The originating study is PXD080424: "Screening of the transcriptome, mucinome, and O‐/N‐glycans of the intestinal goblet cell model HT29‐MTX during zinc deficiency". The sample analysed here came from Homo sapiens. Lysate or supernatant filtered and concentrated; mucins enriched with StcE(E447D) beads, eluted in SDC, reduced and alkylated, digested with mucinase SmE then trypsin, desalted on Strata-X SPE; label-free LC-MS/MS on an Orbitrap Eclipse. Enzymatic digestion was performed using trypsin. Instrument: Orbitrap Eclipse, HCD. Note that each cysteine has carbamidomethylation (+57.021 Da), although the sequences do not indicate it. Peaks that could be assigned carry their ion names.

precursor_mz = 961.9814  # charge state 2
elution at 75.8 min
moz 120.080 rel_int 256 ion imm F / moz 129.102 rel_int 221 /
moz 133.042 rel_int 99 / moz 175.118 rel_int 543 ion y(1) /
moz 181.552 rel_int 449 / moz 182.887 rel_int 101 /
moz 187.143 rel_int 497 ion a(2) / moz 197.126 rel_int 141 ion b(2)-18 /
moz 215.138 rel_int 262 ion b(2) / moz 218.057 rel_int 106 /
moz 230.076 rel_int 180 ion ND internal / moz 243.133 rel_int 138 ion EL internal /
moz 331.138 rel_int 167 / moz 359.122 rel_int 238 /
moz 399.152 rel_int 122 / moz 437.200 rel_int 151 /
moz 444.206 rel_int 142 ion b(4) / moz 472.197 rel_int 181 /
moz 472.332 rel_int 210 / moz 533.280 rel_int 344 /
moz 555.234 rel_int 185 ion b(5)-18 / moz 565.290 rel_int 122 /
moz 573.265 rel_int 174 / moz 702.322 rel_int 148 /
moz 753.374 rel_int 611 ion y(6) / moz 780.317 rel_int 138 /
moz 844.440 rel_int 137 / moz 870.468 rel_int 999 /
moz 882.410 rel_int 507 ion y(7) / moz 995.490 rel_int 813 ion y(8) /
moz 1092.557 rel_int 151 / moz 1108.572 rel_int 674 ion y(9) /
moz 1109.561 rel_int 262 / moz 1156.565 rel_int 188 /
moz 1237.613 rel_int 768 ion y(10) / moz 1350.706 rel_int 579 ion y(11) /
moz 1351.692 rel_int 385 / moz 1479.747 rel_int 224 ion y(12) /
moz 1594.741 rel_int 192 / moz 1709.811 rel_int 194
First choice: TLNDELEIIEGMKFDR
Estimated probability: 99%
Modified residues: none
Formula: C83H135N21O29S
Calculated monoisotopic mass: 1921.9455 Da
Matched intensity: 54%
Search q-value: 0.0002
Protein: 60 kDa heat shock protein, mitochondrial (HSPD1, P10809)
Location: 206-221